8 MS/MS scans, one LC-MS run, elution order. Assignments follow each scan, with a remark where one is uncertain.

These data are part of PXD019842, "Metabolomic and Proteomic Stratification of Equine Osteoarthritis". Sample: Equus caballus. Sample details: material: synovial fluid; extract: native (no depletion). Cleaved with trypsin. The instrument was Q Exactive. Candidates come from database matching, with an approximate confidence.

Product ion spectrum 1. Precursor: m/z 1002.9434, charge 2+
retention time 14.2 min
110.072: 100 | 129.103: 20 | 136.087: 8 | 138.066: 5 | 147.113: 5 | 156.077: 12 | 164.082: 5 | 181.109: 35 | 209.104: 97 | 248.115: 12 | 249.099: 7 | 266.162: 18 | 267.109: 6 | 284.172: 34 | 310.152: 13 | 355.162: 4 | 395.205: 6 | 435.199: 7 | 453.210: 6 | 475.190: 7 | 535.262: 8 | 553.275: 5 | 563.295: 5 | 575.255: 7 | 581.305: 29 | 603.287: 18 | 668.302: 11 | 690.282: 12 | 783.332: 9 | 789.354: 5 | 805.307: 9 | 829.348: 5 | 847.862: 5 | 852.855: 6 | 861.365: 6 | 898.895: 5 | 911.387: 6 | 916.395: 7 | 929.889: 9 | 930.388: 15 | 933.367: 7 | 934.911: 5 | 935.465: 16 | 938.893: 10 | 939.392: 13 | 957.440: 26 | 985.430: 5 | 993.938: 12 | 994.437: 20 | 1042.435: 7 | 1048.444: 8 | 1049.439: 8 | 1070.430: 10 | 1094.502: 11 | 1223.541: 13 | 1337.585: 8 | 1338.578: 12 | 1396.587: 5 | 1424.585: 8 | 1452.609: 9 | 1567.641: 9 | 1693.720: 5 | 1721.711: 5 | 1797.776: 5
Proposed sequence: HATKDDNEHPQEPAEHK with a sodium ion in place of a proton (+21.982 Da) (unlocalised)
Chance of being right: 0.90
Fragment assignments: 110.072 [immonium H], 209.104 [b2], 181.109 [a2], 284.172 [y2], 581.305 [y5], 129.103 [y1-H2O], 994.437 [precursor-NH3²⁺], 266.162 [y2-H2O], 935.465 [y8], 930.388 [b16²⁺ isotope], 310.152 [b3], 1223.541 [y10], 1338.578 [y11 isotope], 993.938 [precursor-H2O²⁺], 668.302 [b6], 1070.430 [b9], 1452.609 [y12], 929.889 [b16²⁺], 1567.641 [y13], 1337.585 [y11], 535.262 [b5-H2O], 1424.585 [b12], 933.367 [b8], 435.199 [internal PAEH], 1042.435 [a9], 249.099 [internal EH-H2O], 395.205 [y3-H2O], 267.109 [internal EH], 852.855 [b15-NH3²⁺], 861.365 [b15²⁺], 1721.711 [b15], 898.895 [y15²⁺], 563.295 [y5-H2O], 1396.587 [a12], 1693.720 [a15], 553.275 [b5], 147.113 [y1], 355.162 [internal PQE]

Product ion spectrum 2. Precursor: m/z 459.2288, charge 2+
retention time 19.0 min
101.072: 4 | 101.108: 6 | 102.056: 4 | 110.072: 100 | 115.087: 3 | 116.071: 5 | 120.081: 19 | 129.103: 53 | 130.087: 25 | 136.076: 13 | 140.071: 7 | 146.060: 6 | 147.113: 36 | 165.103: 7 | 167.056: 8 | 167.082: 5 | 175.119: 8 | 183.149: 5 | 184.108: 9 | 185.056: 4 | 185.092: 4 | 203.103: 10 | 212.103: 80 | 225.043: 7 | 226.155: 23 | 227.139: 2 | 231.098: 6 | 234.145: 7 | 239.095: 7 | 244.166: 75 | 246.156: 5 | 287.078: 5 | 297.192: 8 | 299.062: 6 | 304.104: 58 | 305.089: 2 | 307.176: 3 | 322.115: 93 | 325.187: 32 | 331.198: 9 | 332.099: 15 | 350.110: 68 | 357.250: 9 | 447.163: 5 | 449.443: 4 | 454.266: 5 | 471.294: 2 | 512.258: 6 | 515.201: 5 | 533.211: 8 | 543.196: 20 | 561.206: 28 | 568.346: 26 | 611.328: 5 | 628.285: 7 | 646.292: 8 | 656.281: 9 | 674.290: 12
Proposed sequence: D[Dehydrated]DHPNLPK
Chance of being right: 0.45
Lower-ranked matches: DD[Dehydrated]HPNLPK (0.45)
Too few site-determining ions to place the modification firmly.
Fragment assignments (best match): 110.072 [immonium H], 322.115 [a3], 212.103 [internal PN], 244.166 [y2], 350.110 [b3], 129.103 [y1-H2O], 147.113 [y1], 325.187 [internal PNL], 561.206 [b5], 568.346 [y5], 130.087 [y1-NH3], 226.155 [y2-H2O], 543.196 [b5-H2O], 332.099 [b3-H2O], 674.290 [b6], 184.108 [internal PN-CO], 357.250 [y3], 656.281 [b6-H2O], 646.292 [a6], 533.211 [a5], 101.108 [immonium K], 447.163 [b4], 454.266 [y4-NH3], 185.056 [a2], 471.294 [y4], 227.139 [y2-NH3]

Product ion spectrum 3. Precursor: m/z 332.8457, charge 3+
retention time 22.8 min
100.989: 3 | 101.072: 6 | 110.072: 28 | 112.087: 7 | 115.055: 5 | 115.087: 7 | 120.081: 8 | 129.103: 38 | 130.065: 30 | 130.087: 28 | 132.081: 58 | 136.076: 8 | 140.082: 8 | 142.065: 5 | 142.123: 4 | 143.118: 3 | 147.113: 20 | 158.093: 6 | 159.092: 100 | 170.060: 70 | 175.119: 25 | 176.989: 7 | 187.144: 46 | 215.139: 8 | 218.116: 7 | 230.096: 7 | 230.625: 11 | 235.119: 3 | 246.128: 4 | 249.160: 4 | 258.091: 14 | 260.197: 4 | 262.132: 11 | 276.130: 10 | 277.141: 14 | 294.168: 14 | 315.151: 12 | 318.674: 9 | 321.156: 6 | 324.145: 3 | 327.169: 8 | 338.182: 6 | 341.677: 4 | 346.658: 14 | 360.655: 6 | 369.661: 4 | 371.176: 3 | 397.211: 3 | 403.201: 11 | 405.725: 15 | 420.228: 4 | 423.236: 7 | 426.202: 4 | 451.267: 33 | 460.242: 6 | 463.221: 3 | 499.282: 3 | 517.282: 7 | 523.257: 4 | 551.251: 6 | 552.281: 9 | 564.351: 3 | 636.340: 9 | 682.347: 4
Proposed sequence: WHRPC[Carbamidomethyl]LK
Chance of being right: 0.99
Modified residues: carbamidomethylation on C5
Elemental formula: C45H69N15O9S
Fragment assignments: 159.092 [immonium W], 129.103 [y1-H2O], 130.087 [y1-NH3], 110.072 [immonium H], 147.113 [y1], 405.725 [y6²⁺], 403.201 [y3-NH3], 327.169 [precursor-NH3³⁺], 517.282 [y4], 112.087 [immonium R-NH3], 360.655 [b5-NH3²⁺], 551.251 [internal HRPC[Carbamidomethyl]], 260.197 [y2], 420.228 [y3], 324.145 [b2], 371.176 [internal PC[Carbamidomethyl]L], 397.211 [y6-NH3²⁺], 463.221 [b3-NH3]

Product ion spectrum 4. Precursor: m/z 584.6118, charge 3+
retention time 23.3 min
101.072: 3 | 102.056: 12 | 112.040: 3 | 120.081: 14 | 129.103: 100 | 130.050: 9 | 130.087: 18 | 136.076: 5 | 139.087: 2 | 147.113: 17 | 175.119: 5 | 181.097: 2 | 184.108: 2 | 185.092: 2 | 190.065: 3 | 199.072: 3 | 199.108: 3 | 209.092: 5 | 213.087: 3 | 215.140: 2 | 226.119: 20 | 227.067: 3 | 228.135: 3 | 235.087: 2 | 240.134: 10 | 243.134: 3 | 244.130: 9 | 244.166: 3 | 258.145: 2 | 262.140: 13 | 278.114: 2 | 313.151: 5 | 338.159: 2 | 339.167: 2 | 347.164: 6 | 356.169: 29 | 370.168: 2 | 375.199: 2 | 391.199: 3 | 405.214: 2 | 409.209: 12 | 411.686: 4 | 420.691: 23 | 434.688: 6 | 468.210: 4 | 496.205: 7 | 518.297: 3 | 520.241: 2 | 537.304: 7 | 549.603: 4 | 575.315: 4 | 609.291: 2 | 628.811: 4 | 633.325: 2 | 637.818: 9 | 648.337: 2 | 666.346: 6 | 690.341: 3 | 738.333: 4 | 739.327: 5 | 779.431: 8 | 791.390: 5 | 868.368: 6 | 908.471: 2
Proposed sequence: KKEEDWQQMSAQDK with an M+1 precursor
Chance of being right: 0.55
Fragment assignments: 129.103 [b2²⁺], 130.087 [y1-NH3], 147.113 [y1], 262.140 [y2], 102.056 [immonium E], 244.130 [y2-H2O], 101.072 [immonium Q], 258.145 [b4²⁺]

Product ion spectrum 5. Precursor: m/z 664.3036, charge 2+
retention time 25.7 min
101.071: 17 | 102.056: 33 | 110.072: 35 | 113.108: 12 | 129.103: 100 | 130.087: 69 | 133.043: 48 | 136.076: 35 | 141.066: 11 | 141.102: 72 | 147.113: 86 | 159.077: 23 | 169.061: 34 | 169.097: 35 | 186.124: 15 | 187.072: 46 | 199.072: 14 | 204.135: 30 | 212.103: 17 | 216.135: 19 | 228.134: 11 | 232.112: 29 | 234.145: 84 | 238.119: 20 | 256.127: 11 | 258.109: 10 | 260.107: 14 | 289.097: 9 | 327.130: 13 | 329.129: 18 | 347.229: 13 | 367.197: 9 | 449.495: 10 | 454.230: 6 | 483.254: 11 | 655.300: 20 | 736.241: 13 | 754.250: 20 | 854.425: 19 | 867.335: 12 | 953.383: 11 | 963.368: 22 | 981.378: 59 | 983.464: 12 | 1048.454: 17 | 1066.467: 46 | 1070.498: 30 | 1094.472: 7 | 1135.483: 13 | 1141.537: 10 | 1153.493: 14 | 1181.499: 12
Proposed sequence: EGASEEEINLSK plus a sodium ion in place of a proton (+21.982 Da), site not determined
Chance of being right: 0.90
Fragment assignments: 129.103 [y1-H2O], 147.113 [y1], 234.145 [y2], 130.087 [y1-NH3], 981.378 [b9], 187.072 [b2], 1066.467 [a10], 169.061 [b2-H2O], 102.056 [a1], 1070.498 [y9], 159.077 [a2], 963.368 [b9-H2O], 655.300 [precursor-H2O²⁺], 754.250 [b7], 216.135 [y2-H2O], 854.425 [y7], 1153.493 [a11], 736.241 [b7-H2O], 347.229 [y3], 327.130 [b4-H2O], 983.464 [y8], 867.335 [b8], 1181.499 [b11], 228.134 [internal IN], 953.383 [a9], 1141.537 [y10], 258.109 [b3], 1094.472 [b10]

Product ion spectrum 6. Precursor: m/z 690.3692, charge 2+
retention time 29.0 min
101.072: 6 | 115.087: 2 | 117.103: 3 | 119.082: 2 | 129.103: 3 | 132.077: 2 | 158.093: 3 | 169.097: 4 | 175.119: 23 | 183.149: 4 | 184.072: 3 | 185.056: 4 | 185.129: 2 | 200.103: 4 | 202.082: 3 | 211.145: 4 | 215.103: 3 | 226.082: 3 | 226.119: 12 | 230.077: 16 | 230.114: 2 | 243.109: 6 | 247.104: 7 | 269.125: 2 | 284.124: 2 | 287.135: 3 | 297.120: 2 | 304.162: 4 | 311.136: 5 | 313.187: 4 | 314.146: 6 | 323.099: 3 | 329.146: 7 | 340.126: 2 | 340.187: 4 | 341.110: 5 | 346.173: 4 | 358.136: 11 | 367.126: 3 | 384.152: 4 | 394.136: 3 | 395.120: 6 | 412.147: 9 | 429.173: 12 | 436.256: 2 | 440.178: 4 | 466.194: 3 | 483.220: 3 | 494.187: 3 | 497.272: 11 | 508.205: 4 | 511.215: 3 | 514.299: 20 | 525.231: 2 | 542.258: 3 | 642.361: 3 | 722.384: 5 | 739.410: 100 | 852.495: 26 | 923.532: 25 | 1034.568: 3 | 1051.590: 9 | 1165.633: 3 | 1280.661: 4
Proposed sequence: VN[Deamidated]NQALPQPIER
Chance of being right: 0.99
Modified residues: deamidation on N2
Elemental formula: C59H98N18O20
Fragment assignments: 739.410 [y6], 852.495 [y7], 923.532 [y8], 175.119 [y1], 514.299 [y4], 230.077 [internal N[Deamidated]N], 429.173 [internal N[Deamidated]NQA], 226.119 [internal PQ], 358.136 [internal N[Deamidated]NQ], 497.272 [y4-NH3], 1051.590 [y9], 329.146 [b3], 101.072 [immonium Q], 314.146 [internal NQA], 243.109 [internal NQ], 722.384 [y6-NH3], 311.136 [b3-H2O], 200.103 [internal QA], 440.178 [b4-NH3], 313.187 [internal QAL], 304.162 [y2], 211.145 [internal LP], 183.149 [internal LP-CO], 340.187 [internal PIE], 1280.661 [y11], 1034.568 [y9-NH3], 511.215 [b5-NH3], 215.103 [b2], 1165.633 [y10], 642.361 [y5], 287.135 [y2-NH3], 202.082 [internal N[Deamidated]N-CO], 158.093 [y1-NH3], 185.129 [internal AL], 436.256 [internal LPQP]

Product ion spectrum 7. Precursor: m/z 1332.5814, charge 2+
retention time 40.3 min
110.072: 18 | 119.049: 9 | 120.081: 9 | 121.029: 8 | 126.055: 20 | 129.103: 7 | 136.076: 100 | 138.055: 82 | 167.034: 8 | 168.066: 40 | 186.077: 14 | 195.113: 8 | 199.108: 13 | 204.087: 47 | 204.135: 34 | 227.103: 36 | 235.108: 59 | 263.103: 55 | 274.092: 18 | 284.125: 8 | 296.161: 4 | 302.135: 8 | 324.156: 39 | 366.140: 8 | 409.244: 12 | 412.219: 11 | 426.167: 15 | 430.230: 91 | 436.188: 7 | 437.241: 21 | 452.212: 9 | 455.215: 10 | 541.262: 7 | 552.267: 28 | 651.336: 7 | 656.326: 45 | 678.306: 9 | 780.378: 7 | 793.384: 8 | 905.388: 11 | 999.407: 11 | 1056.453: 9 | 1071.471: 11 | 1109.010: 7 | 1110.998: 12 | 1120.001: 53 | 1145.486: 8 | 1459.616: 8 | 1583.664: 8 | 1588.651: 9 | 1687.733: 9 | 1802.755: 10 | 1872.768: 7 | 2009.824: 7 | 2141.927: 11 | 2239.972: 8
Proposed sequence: DFYPPEIDVEWQSNEHPEPEGK with a sodium ion in place of a proton (+21.982 Da); the site is not settled
Chance of being right: 0.90
Fragment assignments: 136.076 [immonium Y], 430.230 [y4], 235.108 [a2], 263.103 [b2], 1120.001 [y19²⁺], 656.326 [y6], 324.156 [internal PPE], 227.103 [internal PE], 204.135 [y2], 552.267 [internal PPEID], 437.241 [internal PPEI], 110.072 [immonium H], 426.167 [b3], 199.108 [internal PE-CO], 1110.998 [y19-H2O²⁺], 1071.471 [y18²⁺], 2141.927 [y18], 412.219 [y4-H2O], 1802.755 [y15], 455.215 [internal PEID], 1687.733 [y14], 1588.651 [y13], 120.081 [immonium F], 284.125 [internal PEG], 1459.616 [y12], 793.384 [y7], 195.113 [internal PP], 1145.486 [y10], 651.336 [internal PPEIDV], 129.103 [y1-H2O], 541.262 [y5-H2O]

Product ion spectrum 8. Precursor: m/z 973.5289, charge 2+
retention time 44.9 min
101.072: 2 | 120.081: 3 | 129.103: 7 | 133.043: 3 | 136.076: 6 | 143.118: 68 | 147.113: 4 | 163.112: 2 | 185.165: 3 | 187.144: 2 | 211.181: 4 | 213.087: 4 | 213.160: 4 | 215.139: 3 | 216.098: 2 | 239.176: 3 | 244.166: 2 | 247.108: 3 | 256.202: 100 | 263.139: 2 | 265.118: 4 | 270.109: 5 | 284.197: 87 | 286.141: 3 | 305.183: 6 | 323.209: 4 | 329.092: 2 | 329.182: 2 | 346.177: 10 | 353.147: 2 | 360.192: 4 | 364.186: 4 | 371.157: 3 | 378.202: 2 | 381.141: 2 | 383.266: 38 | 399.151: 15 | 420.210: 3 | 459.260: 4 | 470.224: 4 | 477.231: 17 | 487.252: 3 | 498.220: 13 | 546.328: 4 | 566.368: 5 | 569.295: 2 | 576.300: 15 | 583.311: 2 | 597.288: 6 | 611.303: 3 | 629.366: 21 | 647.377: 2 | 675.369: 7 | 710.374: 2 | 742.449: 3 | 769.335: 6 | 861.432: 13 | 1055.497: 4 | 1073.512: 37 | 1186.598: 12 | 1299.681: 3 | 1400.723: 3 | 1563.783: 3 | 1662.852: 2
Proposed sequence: [Carbamidomethyl]-LLVYTILPDGEVVGDSAK
Chance of being right: 0.75
Fragment assignments: 256.202 [a2], 284.197 [b2], 143.118 [a1], 383.266 [b3], 1073.512 [y11], 629.366 [b5-H2O], 477.231 [y5], 576.300 [y6], 399.151 [internal PDGE], 861.432 [y9], 498.220 [internal PDGEV], 1186.598 [y12], 346.177 [internal VYT-H2O], 675.369 [y7], 129.103 [y1-H2O], 305.183 [y3], 597.288 [internal PDGEVV], 136.076 [immonium Y], 270.109 [internal PDG], 213.160 [internal LV], 546.328 [b4], 364.186 [internal VYT], 360.192 [internal YTI-H2O], 265.118 [internal YT], 147.113 [y1], 1055.497 [y11-H2O], 213.087 [internal PD], 1299.681 [y13], 286.141 [internal GEV], 420.210 [y4], 742.449 [b6-H2O], 215.139 [internal TI], 1400.723 [y14], 185.165 [internal LV-CO], 1563.783 [y15], 247.108 [internal YT-H2O], 263.139 [internal VY], 647.377 [b5], 378.202 [internal YTI], 1662.852 [y16], 187.144 [internal TI-CO]